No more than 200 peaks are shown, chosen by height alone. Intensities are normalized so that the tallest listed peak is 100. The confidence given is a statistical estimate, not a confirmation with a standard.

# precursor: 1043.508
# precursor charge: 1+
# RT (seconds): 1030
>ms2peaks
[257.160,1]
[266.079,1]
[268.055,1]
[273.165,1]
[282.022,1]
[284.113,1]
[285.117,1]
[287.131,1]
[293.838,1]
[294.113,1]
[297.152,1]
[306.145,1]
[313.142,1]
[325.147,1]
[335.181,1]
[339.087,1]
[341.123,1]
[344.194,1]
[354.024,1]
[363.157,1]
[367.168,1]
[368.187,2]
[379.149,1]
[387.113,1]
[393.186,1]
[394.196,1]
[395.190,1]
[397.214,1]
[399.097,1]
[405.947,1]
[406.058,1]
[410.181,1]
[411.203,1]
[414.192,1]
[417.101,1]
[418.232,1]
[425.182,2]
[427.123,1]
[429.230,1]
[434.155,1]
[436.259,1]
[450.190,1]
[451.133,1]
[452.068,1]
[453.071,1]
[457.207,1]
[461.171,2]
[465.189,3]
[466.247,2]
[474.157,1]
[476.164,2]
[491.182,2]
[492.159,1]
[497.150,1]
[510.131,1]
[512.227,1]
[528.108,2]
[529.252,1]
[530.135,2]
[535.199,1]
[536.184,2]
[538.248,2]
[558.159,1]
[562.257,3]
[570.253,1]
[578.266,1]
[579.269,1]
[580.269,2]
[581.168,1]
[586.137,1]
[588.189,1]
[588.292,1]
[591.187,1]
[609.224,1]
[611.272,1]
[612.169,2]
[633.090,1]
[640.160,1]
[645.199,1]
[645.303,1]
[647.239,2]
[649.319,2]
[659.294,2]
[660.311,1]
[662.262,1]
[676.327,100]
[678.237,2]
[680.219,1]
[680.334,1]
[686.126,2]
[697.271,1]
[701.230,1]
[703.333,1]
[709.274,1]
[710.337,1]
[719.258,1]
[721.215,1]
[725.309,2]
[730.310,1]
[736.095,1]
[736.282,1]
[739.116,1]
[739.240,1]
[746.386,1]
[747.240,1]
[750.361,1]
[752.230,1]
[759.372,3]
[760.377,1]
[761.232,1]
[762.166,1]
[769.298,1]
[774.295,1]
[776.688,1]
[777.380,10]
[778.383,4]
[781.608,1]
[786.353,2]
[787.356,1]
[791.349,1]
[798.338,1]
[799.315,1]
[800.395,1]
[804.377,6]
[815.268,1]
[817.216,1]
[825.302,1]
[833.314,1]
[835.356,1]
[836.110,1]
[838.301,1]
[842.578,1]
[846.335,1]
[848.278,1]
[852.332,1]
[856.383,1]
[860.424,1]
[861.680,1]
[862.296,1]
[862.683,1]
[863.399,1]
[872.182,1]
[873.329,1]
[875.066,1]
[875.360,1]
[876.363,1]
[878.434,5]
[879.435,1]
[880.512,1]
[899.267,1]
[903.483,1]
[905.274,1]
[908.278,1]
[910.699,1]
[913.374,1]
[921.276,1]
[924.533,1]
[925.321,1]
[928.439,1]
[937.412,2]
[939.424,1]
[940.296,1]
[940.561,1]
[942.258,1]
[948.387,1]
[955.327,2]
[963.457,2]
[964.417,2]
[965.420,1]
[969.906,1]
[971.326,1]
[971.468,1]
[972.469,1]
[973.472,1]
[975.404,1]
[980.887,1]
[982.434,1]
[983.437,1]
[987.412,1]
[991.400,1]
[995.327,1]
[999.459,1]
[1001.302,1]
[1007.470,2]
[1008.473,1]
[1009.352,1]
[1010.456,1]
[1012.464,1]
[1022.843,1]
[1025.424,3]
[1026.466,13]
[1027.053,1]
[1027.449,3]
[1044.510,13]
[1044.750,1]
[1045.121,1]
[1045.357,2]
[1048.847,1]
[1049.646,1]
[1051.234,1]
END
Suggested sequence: APAQPPSQTF (0.99)
PTMs: none
Molecular formula: C47H70N12O15
Calculated mass: 1042.5084 Da
Share of listed intensity explained: 48%
Cleavages seen: 6 of 9
From protein: AF4/FMR2 family member 1 (AFF1, P51825)
Species: Homo sapiens
Measured neutral mass: 1042.501 Da
Order not fixed by the main ion series: P2-A3, P5-S7
Peaks accounted for:
297.152: int(PAQ)
313.142: int(PSQ)
368.187: b4
395.190: y3
414.192: int(PSQT)
562.257: y5-NH3
649.319: b7
659.294: y6-NH3
676.327: y6
759.372: b8-H2O
760.377: b8-H2O iso1
777.380: b8
778.383: b8 iso1
786.353: y7-H2O
787.356: y7-H2O iso1
804.377: y7
860.424: b9-H2O
878.434: b9
879.435: b9 iso1
972.469: y9
973.472: y9 iso1
1026.466: prec-NH3

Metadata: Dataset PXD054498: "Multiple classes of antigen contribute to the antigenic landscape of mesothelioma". Organism(s): Homo sapiens. Recorded for this sample: material: pleural effusion cells; clinical group: epithelioid malignant pleural mesothelioma; extract: HLA class I peptides (W6/32 immunoprecipitation). Digestion enzyme: none used. Source instrument: Bruker Daltonics timsTOF series.